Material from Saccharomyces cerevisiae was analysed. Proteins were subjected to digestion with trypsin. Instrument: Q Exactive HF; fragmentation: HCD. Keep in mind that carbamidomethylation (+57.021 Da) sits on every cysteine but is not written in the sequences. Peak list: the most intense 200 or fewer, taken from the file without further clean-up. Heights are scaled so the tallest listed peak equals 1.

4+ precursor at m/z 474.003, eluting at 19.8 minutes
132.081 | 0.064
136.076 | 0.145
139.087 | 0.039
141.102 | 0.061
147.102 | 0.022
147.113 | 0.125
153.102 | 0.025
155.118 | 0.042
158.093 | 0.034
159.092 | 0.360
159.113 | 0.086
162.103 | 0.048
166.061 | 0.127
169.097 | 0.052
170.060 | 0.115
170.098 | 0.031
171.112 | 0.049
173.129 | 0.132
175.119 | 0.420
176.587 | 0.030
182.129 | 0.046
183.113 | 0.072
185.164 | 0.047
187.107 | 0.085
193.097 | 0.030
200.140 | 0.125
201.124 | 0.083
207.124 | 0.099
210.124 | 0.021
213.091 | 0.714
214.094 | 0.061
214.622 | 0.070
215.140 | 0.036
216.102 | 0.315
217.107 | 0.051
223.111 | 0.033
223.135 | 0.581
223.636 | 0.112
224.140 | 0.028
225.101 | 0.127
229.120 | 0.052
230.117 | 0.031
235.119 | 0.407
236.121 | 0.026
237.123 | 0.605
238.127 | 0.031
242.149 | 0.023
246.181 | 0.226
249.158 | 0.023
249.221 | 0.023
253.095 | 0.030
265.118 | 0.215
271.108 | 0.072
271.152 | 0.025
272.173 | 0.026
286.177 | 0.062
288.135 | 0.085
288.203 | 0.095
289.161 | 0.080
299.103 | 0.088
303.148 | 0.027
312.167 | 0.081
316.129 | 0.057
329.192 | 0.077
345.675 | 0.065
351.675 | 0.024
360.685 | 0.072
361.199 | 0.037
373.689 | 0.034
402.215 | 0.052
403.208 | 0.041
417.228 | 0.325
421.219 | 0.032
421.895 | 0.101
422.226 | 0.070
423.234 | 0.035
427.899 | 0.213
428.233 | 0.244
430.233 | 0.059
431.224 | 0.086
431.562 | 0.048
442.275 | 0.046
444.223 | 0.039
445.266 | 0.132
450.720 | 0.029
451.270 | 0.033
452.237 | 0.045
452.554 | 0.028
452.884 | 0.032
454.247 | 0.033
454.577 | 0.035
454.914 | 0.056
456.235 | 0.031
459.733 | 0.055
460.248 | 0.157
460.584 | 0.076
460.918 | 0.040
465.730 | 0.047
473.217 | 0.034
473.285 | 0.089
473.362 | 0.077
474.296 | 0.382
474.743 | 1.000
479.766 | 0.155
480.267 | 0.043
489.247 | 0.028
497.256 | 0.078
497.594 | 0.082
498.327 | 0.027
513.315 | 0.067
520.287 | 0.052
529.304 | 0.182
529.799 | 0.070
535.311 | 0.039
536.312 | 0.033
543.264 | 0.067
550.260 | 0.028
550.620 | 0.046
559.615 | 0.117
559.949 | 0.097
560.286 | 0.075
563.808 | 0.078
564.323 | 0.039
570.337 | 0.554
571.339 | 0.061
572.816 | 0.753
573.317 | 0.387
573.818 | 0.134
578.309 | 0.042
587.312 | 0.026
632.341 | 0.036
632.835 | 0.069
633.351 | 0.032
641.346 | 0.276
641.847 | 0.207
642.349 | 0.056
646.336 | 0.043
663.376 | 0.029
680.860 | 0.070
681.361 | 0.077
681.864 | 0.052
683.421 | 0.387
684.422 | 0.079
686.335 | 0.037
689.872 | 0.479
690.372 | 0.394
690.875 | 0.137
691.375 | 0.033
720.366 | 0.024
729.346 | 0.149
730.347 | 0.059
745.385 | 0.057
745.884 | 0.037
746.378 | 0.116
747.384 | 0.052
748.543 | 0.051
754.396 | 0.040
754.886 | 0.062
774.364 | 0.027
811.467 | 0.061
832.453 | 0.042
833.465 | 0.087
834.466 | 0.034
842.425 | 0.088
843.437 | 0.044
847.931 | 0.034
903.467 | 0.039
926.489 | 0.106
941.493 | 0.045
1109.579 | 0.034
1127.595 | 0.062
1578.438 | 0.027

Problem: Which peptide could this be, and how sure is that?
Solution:
  AKWEPHSVVIWDNRR (0.99)

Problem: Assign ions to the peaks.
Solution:
158.09 y1-NH3+
159.09 imm(W)
159.11 internal-SV-CO
169.10 internal-SV-H2O
175.12 y1+
182.13 b2-H2O+
183.11 b2-NH3+
187.11 internal-SV
200.14 b2+
207.12 internal-PH-CO
214.62 y3-NH3++
223.14 y3++
223.64 y3++ M+1
224.14 y3++ M+2
225.10 internal-HS
235.12 internal-PH
236.12 internal-PH M+1
271.15 internal-NR
286.18 internal-SVV
288.14 internal-WE-CO
316.13 internal-WE
373.69 y5++
421.22 internal-PHSV
423.23 internal-HSVV
427.90 y10+++
428.23 y3-NH3+
430.23 y6++
444.22 internal-KWE
445.27 y3+
459.73 b8-NH3++
460.25 y11+++
460.58 y11+++ M+1
460.92 y11+++ M+2
479.77 y7++
480.27 y7++ M+1
497.26 b4-H2O+
520.29 internal-PHSVV
529.30 y8++
543.26 y4-NH3+
563.81 y9-H2O++
572.82 y9++
573.32 y9++ M+1
573.82 y9++ M+2
632.34 y10-H2O++
632.84 y10-NH3++
641.35 y10++
641.85 y10++ M+1
642.35 y10++ M+2
680.86 y11-H2O++
681.36 y11-NH3++
681.86 y11-NH3++ M+1
689.87 y11++
690.37 y11++ M+1
690.88 y11++ M+2
691.38 y11++ M+3
729.35 y5-NH3+
730.35 y5-NH3+ M+1
745.39 y12-H2O++
745.88 y12-H2O++ M+1
746.38 y5+
747.38 y5+ M+1
754.40 y12++
842.43 y6-NH3+
941.49 y7-NH3+
1127.60 y9-NH3+

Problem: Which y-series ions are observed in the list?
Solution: y1, y3, y5, y6, y7, y8, y9, y10, y11 and y12.

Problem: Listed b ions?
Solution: b2.

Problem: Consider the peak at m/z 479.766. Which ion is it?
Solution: The ion y7++ accounts for m/z 479.766: the last 7 residues (VIWDNRR), charge 2+.

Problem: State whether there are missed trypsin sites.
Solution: 2, located after K2 and R14.